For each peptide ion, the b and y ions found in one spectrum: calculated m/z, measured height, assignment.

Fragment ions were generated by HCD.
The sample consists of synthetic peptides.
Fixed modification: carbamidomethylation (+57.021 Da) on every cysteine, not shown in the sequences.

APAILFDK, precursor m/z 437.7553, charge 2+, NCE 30
(147.113, 77) [y(1)]
(169.097, 276) [b(2)]
(240.134, 83) [b(3)]
(262.140, 94) [y(2)]
(318.192, 3) [y(5) 2+]
(353.218, 24) [b(4)]
(402.237, 999) [y(7) 2+]
(409.208, 160) [y(3)]
(466.302, 9) [b(5)]
(522.292, 226) [y(4)]
(635.376, 225) [y(5)]
(706.413, 465) [y(6)]
(803.466, 99) [y(7)]

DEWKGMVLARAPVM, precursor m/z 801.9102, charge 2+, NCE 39
(150.058, 24) [y(1)]
(245.077, 147) [b(2)]
(249.127, 29) [y(2)]
(346.180, 134) [y(3)]
(417.217, 52) [y(4)]
(431.156, 41) [b(3)]
(559.251, 9) [b(4)]
(573.318, 75) [y(5)]
(586.836, 78) [y(11) 2+]
(593.805, 12) [b(10) 2+]
(616.273, 80) [b(5)]
(644.355, 165) [y(6)]
(677.850, 4) [b(12) 2+]
(679.875, 5) [y(12) 2+]
(747.313, 15) [b(6)]
(757.439, 268) [y(7)]
(846.381, 12) [b(7)]
(856.507, 260) [y(8)]
(959.466, 8) [b(8)]
(987.548, 162) [y(9)]
(1030.503, 5) [b(9)]
(1044.569, 999) [y(10)]
(1172.664, 193) [y(11)]
(1186.604, 13) [b(10)]
(1257.641, 5) [b(11)]
(1358.744, 15) [y(12)]

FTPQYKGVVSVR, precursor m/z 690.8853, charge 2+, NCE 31
(175.119, 83) [y(1)]
(249.123, 51) [b(2)]
(361.219, 4) [y(3)]
(454.272, 17) [y(8) 2+]
(460.288, 29) [y(4)]
(474.235, 4) [b(4)]
(518.301, 38) [y(9) 2+]
(559.356, 19) [y(5)]
(566.827, 999) [y(10) 2+]
(616.378, 219) [y(6)]
(617.351, 89) [y(11) 2+]
(637.298, 7) [b(5)]
(744.473, 153) [y(7)]
(907.536, 248) [y(8)]
(1035.595, 51) [y(9)]
(1132.647, 211) [y(10)]

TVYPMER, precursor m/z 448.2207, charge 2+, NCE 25
(175.119, 48) [y(1)]
(201.123, 441) [b(2)]
(266.631, 129) [y(4) 2+]
(348.163, 269) [y(5) 2+]
(364.187, 38) [b(3)]
(435.202, 39) [y(3)]
(532.255, 678) [y(4)]
(695.318, 999) [y(5)]

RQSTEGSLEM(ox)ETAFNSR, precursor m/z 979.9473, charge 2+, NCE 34
(175.119, 593) [y(1)]
(262.151, 150) [y(2)]
(285.167, 145) [b(2)]
(376.194, 111) [y(3)]
(523.262, 141) [y(4)]
(594.299, 329) [y(5)]
(602.289, 592) [b(5)]
(695.347, 476) [y(6)]
(746.343, 78) [b(7)]
(824.390, 154) [y(7)]
(859.427, 162) [b(8)]
(971.425, 999) [y(8)]
(988.469, 655) [b(9)]
(1264.547, 87) [b(11)]

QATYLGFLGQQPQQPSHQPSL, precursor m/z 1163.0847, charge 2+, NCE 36
(110.071, 440) [immonium H]
(200.103, 757) [b(2)]
(219.134, 274) [y(2)]
(301.151, 555) [b(3)]
(316.187, 237) [y(3)]
(444.245, 138) [y(4)]
(464.214, 190) [b(4)]
(581.304, 207) [y(5)]
(634.320, 96) [b(6)]
(668.336, 107) [y(6)]
(765.389, 999) [y(7)]
(781.388, 104) [b(7)]
(894.472, 103) [b(8)]
(1005.495, 218) [b(18) 2+]
(1118.559, 877) [y(10)]
(1431.698, 156) [y(13)]
(1432.722, 153) [b(13)]

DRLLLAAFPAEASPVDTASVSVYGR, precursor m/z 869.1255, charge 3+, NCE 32
(175.119, 149) [y(1)]
(232.140, 66) [y(2)]
(272.135, 21) [b(2)]
(341.716, 18) [b(6) 2+]
(377.235, 50) [b(7) 2+]
(395.204, 156) [y(3)]
(450.769, 49) [b(8) 2+]
(494.272, 74) [y(4)]
(498.303, 25) [b(4)]
(499.295, 59) [b(9) 2+]
(581.304, 268) [y(5)]
(599.335, 55) [b(11) 2+]
(611.388, 92) [b(5)]
(625.822, 187) [y(12) 2+]
(634.854, 25) [b(12) 2+]
(669.338, 25) [y(13) 2+]
(678.370, 23) [b(13) 2+]
(680.373, 138) [y(6)]
(682.425, 127) [b(6)]
(753.462, 410) [b(7)]
(767.405, 421) [y(7)]
(838.442, 230) [y(8)]
(853.423, 48) [y(17) 2+]
(884.467, 28) [b(17) 2+]
(900.530, 999) [b(8)]
(939.489, 355) [y(9)]
(1054.516, 438) [y(10)]
(1054.537, 438) [y(21) 2+]
(1056.552, 42) [b(21) 2+]
(1068.620, 112) [b(10)]
(1153.585, 121) [y(11)]
(1197.663, 183) [b(11)]
(1250.638, 776) [y(12)]
(1268.700, 126) [b(12)]
(1337.670, 259) [y(13)]
(1355.732, 267) [b(13)]
(1408.707, 83) [y(14)]
(1537.749, 32) [y(15)]

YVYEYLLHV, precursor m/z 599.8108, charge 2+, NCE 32
(118.086, 7) [y(1)]
(255.145, 999) [y(2)]
(263.139, 517) [b(2)]
(368.229, 289) [y(3)]
(426.202, 46) [b(3)]
(468.745, 22) [y(7) 2+]
(481.313, 117) [y(4)]
(541.271, 60) [b(8) 2+]
(555.245, 30) [b(4)]
(644.377, 390) [y(5)]
(773.419, 257) [y(6)]
(936.483, 954) [y(7)]
(1035.551, 99) [y(8)]

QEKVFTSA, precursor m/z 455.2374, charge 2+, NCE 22
(177.087, 999) [y(2)]
(243.140, 19) [b(4) 2+]
(258.108, 78) [b(2)]
(278.135, 191) [y(3)]
(367.198, 46) [b(6) 2+]
(410.714, 197) [b(7) 2+]
(425.203, 97) [y(4)]
(485.272, 72) [b(4)]
(524.271, 26) [y(5)]
(632.340, 73) [b(5)]
(652.366, 222) [y(6)]
(733.388, 255) [b(6)]
(781.409, 90) [y(7)]
(820.420, 66) [b(7)]

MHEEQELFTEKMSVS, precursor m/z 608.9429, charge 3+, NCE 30
(106.050, 142) [y(1)]
(205.118, 61) [y(2)]
(269.107, 350) [b(2)]
(328.129, 36) [b(5) 2+]
(392.650, 105) [b(6) 2+]
(398.149, 205) [b(3)]
(449.192, 40) [b(7) 2+]
(527.192, 177) [b(4)]
(551.286, 139) [y(5)]
(573.250, 44) [b(9) 2+]
(655.250, 271) [b(5)]
(680.328, 147) [y(6)]
(701.819, 26) [b(11) 2+]
(781.376, 350) [y(7)]
(784.293, 999) [b(6)]
(810.855, 108) [b(13) 2+]
(860.389, 29) [b(14) 2+]
(897.377, 465) [b(7)]
(928.444, 201) [y(8)]
(1041.529, 25) [y(9)]
(1044.446, 137) [b(8)]
(1145.493, 25) [b(9)]
(1274.536, 69) [b(10)]

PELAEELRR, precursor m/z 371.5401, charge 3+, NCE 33
(175.119, 378) [y(1)]
(222.656, 222) [y(3) 2+]
(227.103, 187) [b(2)]
(287.177, 155) [y(4) 2+]
(331.220, 22) [y(2)]
(340.187, 50) [b(3)]
(351.698, 62) [y(5) 2+]
(387.217, 324) [y(6) 2+]
(443.759, 809) [y(7) 2+]
(508.280, 999) [y(8) 2+]
(573.347, 28) [y(4)]
(702.389, 36) [y(5)]
(773.426, 83) [y(6)]

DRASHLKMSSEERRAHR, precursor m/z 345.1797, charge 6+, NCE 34
(175.119, 999) [y(1)]
(232.477, 110) [y(5) 3+]
(272.135, 312) [b(2)]
(275.491, 358) [y(6) 3+]
(284.135, 319) [b(5) 2+]
(347.516, 271) [y(8) 3+]
(348.212, 116) [y(5) 2+]
(376.527, 771) [y(9) 3+]
(383.215, 164) [y(3)]
(404.725, 189) [b(7) 2+]
(420.207, 165) [y(10) 3+]
(430.204, 224) [b(4)]
(500.600, 136) [y(12) 3+]
(564.287, 136) [y(9) 2+]
(567.263, 375) [b(5)]
(629.807, 247) [y(10) 2+]
(680.347, 115) [b(6)]

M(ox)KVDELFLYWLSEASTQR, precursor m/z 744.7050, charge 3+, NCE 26
(175.119, 43) [y(1)]
(276.138, 21) [b(2)]
(303.178, 47) [y(2)]
(346.172, 4) [y(6) 2+]
(375.206, 14) [b(3)]
(389.688, 8) [y(7) 2+]
(404.225, 125) [y(3)]
(440.218, 62) [b(7) 2+]
(446.230, 27) [y(8) 2+]
(490.233, 15) [b(4)]
(491.257, 312) [y(4)]
(496.760, 115) [b(8) 2+]
(539.270, 57) [y(9) 2+]
(562.294, 292) [y(5)]
(578.291, 156) [b(9) 2+]
(619.276, 24) [b(5)]
(620.801, 29) [y(10) 2+]
(671.331, 238) [b(10) 2+]
(677.344, 4) [y(11) 2+]
(691.337, 245) [y(6)]
(727.873, 95) [b(11) 2+]
(732.360, 85) [b(6)]
(771.389, 33) [b(12) 2+]
(778.369, 999) [y(7)]
(835.910, 14) [b(13) 2+]
(871.429, 23) [b(14) 2+]
(871.941, 22) [y(14) 2+]
(879.428, 184) [b(7)]
(891.453, 406) [y(8)]
(914.945, 5) [b(15) 2+]
(929.455, 36) [y(15) 2+]
(978.989, 42) [y(16) 2+]
(992.512, 274) [b(8)]
(1077.532, 210) [y(9)]
(1155.575, 349) [b(9)]
(1240.596, 65) [y(10)]
(1341.655, 87) [b(10)]
(1353.680, 11) [y(11)]
(1454.739, 15) [b(11)]

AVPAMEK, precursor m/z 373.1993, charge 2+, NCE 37
(147.113, 999) [y(1)]
(171.113, 391) [b(2)]
(276.155, 689) [y(2)]
(288.147, 280) [y(5) 2+]
(407.196, 650) [y(3)]
(478.233, 899) [y(4)]
(575.286, 435) [y(5)]